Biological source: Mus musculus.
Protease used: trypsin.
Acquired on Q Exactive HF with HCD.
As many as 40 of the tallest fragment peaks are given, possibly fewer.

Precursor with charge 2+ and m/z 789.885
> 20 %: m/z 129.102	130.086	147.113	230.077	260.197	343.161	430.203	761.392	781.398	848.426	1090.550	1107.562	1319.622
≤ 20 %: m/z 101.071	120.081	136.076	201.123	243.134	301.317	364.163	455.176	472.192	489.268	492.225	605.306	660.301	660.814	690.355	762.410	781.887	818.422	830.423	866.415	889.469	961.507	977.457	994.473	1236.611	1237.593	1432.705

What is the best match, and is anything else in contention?
DNLELQNFLQNCK (0.99)

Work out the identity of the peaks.
y1 147.113, b2 230.077, y1-H2O 129.102, y1-NH3 130.086, y9-NH3 1090.550, y9 1107.562, b3 343.161, imm(F) 120.081, y7 866.415, y8 994.473, y5 605.306, y4 492.225, y3 364.163, internal-LE 243.134, y10 1236.611, y8-NH3 977.457, imm(Q) 101.071, b4-NH3 455.176

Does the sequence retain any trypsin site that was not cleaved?
No missed cleavages.

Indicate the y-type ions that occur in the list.
y1, y3, y4, y5, y7, y8, y9 and y10.

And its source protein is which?
Spectrin beta chain, erythrocytic (Sptb, P15508), residues 1264 to 1276.

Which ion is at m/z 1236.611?
mz=1236.611; ion=y10; description=the last 10 residues (ELQNFLQNCK), charge 1+